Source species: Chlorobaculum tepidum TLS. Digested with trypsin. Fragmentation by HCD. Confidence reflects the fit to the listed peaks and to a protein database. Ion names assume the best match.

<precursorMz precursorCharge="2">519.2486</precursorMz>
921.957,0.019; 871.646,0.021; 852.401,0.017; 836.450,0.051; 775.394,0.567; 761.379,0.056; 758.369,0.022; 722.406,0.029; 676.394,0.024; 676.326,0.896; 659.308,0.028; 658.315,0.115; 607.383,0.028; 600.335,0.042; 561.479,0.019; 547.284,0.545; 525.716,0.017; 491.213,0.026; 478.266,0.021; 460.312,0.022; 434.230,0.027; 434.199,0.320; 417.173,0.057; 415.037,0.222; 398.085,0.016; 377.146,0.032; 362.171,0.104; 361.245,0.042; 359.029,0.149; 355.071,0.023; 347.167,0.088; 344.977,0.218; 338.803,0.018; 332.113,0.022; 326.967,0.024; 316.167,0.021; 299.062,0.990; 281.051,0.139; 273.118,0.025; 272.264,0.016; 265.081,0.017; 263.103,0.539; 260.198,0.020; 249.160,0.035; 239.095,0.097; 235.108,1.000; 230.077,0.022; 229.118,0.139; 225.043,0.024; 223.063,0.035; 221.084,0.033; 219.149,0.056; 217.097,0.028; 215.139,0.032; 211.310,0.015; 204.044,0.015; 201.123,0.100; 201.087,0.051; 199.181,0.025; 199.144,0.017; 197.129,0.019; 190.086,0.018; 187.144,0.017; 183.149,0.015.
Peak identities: 347.167 -> y3, 434.199 -> y4, 547.284 -> y5, 676.326 -> y6, 775.394 -> y7, 263.103 -> b2, 362.171 -> b3, 491.213 -> b4, 273.118 -> y2-NH3, 417.173 -> y4-NH3, 658.315 -> y6-H2O, 758.369 -> y7-NH3, 235.108 -> a2, 201.123 -> int LS, 229.118 -> int VE
Ranking:
1. DFVELSGDR (99%)
Precursor mass error: +0.1 ppm
Intensity explained: 61%
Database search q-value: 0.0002
Protein match: Acetyl-coenzyme A carboxylase carboxyl transferase subunit alpha (accA, Q8KG09)
Position in protein: 91-99
Species: Chlorobaculum tepidum
Stretches of unproven order: D1-F2, G7-R9